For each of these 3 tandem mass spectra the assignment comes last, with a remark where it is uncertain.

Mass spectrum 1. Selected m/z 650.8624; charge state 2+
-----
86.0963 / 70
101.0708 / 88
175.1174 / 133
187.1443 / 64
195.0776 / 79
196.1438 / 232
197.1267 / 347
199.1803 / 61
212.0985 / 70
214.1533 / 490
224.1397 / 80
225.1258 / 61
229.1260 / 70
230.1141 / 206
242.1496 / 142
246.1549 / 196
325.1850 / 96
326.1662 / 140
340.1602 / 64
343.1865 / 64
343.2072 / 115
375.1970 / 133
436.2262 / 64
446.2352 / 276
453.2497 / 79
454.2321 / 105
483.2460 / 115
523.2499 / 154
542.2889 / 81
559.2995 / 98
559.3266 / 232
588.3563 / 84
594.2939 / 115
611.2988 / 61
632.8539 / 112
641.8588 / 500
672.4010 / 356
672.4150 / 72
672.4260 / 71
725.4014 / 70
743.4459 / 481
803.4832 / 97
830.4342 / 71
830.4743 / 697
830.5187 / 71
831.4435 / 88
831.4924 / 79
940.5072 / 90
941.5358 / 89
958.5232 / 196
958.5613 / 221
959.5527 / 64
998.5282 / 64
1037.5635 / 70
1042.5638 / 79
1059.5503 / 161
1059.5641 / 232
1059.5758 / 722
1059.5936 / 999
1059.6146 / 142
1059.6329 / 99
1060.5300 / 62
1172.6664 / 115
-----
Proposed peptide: QITQSALLAEAR
Confidence: confident, 99%
Peak annotations: 1059.5758 -> y10+, 830.4743 -> y8+, 641.8588 -> prec-H2O++, 214.1533 -> a2+, 743.4459 -> y7+, 672.4010 -> y6+, 446.2352 -> y4+, 559.3266 -> y5+, 230.1141 -> TQ internal, 246.1549 -> y2+, 958.5232 -> y9+, 242.1496 -> b2+, 326.1662 -> b3-NH3+, 175.1174 -> y1+, 375.1970 -> y3+, 1172.6664 -> y11+, 454.2321 -> b4-NH3+, 325.1850 -> b3-H2O+, 940.5072 -> y9-H2O+, 101.0708 -> a1+, 542.2889 -> y5-NH3+, 224.1397 -> b2-H2O+, 453.2497 -> b4-H2O+, 1042.5638 -> y10-NH3+, 229.1260 -> y2-NH3+, 86.0963 -> imm(L/I), 1037.5635 -> b10-H2O+, 225.1258 -> b2-NH3+

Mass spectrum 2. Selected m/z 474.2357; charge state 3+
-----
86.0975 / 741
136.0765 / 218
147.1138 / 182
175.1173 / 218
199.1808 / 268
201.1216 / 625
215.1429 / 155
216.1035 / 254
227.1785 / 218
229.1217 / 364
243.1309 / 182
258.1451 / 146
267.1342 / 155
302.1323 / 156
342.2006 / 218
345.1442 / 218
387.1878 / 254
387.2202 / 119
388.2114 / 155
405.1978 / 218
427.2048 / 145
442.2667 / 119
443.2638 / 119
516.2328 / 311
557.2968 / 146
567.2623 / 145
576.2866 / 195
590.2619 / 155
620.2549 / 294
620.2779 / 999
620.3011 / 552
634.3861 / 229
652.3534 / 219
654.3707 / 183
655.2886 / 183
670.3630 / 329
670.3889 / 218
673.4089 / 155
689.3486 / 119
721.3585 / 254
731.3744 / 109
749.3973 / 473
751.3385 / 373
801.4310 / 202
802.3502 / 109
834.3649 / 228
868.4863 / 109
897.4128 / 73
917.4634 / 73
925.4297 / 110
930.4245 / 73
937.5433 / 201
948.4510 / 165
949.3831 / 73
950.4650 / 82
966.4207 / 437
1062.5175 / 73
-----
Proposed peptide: DLLLNTMSQEEK
Confidence: confident, 99%
Peak annotations: 620.2779 -> y5+, 86.0975 -> imm(L/I), 201.1216 -> a2+, 966.4207 -> y8+, 751.3385 -> y6+, 229.1217 -> b2+, 516.2328 -> y4-NH3+, 199.1808 -> LL-CO internal, 387.1878 -> y3-H2O+, 834.3649 -> y7-H2O+, 227.1785 -> LL internal, 342.2006 -> b3+, 345.1442 -> SQE internal, 405.1978 -> y3+, 670.3889 -> b6+, 801.4310 -> b7+, 147.1138 -> y1+, 302.1323 -> y5-NH3++, 267.1342 -> y4++, 258.1451 -> y2-H2O+, 442.2667 -> LLNT internal, 949.3831 -> y8-NH3+

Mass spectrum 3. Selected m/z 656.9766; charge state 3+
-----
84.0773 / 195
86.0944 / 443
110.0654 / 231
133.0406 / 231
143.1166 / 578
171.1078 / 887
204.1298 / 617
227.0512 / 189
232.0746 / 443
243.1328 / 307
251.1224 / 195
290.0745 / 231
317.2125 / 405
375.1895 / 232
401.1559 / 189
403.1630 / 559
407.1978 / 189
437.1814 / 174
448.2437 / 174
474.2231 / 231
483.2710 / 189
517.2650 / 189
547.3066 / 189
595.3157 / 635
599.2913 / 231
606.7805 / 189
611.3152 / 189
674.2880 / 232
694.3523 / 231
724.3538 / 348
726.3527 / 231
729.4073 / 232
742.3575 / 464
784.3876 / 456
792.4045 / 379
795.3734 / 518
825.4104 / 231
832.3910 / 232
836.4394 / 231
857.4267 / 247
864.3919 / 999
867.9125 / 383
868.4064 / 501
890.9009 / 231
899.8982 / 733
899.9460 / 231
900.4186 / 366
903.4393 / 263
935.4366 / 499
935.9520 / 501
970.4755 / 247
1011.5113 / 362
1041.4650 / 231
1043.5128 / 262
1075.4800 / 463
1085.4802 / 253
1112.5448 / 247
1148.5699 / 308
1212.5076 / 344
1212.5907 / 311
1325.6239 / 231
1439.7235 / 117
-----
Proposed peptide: VAAC[+57.0215]ELLHSM[+15.9949]VMFM[+15.9949]LGK
Confidence: tentative, 50%
Close rivals: VAAC[+57.0215]ELLHSM[+15.9949]VM[+15.9949]FMLGK - tentative, 40%; VAAC[+57.0215]ELLHSMVM[+15.9949]FM[+15.9949]LGK - doubtful, 10%
Positional isomers that this scan does not fully resolve.
Peak annotations, taking the likeliest candidate: 864.3919 -> y14++, 171.1078 -> b2+, 899.8982 -> y15++, 204.1298 -> y2+, 143.1166 -> a2+, 403.1630 -> C[+57.0215]EL internal, 868.4064 -> y15-CH4SO++ isotope, 935.4366 -> y16++, 742.3575 -> y6+, 1075.4800 -> y9+, 784.3876 -> y13++, 86.0944 -> imm(L/I), 317.2125 -> y3+, 867.9125 -> y15-CH4SO++, 832.3910 -> y14-CH4SO++, 133.0406 -> imm(C(cam)), 890.9009 -> y15-H2O++, 1325.6239 -> y11+, 606.7805 -> y10++, 611.3152 -> y5+

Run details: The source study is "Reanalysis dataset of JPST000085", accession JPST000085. Organism of origin: Homo sapiens. Protein cleavage by trypsin. The instrument in this experiment was TripleTOF 5600.